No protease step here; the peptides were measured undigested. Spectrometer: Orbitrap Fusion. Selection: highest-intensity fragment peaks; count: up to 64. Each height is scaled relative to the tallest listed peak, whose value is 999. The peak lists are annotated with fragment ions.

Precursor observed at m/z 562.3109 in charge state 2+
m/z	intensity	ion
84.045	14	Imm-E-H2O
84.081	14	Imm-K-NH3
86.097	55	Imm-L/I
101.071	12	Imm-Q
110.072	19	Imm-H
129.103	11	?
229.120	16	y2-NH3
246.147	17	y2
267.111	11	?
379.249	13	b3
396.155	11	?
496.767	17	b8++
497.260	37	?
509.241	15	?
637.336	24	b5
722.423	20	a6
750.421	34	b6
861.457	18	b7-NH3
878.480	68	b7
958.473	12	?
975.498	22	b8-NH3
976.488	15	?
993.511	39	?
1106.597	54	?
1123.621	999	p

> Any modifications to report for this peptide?
No, none to report.

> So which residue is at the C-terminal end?
L/I (leucine or isoleucine).

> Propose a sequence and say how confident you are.
#1 KLHEEIQNL (95%)

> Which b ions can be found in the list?
b3, b5, b6, b7 and b8.